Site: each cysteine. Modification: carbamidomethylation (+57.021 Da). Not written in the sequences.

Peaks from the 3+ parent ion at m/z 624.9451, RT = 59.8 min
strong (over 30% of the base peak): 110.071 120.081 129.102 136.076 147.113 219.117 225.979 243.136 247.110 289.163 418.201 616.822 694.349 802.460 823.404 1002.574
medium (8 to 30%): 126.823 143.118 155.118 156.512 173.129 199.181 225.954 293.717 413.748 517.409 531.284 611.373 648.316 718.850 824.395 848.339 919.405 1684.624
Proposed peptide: MPVM[Oxidation]LDEAM[Oxidation]EYLENR, unlikely; alternatively M[Oxidation]PVM[Oxidation]LDEAMEYLENR, unlikely; alternatively M[Oxidation]PVMLDEAM[Oxidation]EYLENR, unlikely
Same sequence; the site is what is uncertain.
Precursor neutral mass: 1871.813 Da
Assigned peaks for the first candidate:
136.076	Y immonium
694.349	y(5)
823.404	y(6)
418.201	y(3)
289.163	y(2)
531.284	y(4)

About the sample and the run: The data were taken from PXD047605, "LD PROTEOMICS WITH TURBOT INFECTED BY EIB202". The material is from Scophthalmus maximus. Proteolytic enzyme: trypsin. The instrument was Q Exactive HF, and the fragmentation method was HCD.